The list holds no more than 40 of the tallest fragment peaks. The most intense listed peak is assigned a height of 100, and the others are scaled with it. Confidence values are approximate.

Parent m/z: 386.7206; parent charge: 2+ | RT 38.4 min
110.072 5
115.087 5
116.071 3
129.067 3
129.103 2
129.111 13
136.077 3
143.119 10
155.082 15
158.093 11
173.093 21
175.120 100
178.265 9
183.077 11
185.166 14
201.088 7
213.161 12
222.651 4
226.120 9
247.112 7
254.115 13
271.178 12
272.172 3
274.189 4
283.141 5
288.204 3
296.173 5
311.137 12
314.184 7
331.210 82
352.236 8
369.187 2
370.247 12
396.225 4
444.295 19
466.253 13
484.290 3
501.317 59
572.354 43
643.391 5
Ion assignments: 175.120 -> y1, 274.189 -> y2, 331.210 -> y3, 444.295 -> y4, 222.651 -> y4++, 501.317 -> y5, 572.354 -> y6, 643.391 -> y7, 201.088 -> b2, 158.093 -> y1-NH3, 314.184 -> y3-NH3, 484.290 -> y5-NH3, 183.077 -> b2-H2O, 254.115 -> b3-H2O, 311.137 -> b4-H2O, 173.093 -> a2, 129.067 -> int AG
Ranking:
  EAAGIGVR (near certain)
Mods: none
Molecular formula: C32H57N11O11
Monoisotopic mass: 771.4239 Da
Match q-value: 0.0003
Protein: Probable 2-octaprenyl-6-methoxyphenol hydroxylase protein (RHE_CH01962, Q2K8T8)
Position in protein: 121-128
Neutral mass: 771.427 Da

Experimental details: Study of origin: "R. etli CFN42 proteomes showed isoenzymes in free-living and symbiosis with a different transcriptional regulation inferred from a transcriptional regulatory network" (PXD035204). Taxon: Rhizobium etli CFN 42. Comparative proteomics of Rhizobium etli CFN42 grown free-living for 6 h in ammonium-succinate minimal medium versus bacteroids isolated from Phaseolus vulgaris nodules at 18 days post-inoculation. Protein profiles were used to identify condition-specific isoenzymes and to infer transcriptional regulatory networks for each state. Sample details: strain: CFN42; material: bacteroids from root nodules; setting: symbiosis with Phaseolus vulgaris; time: 18 days post-inoculation. Digestion protease: trypsin. MS instrument: LTQ | fragmentation: HCD.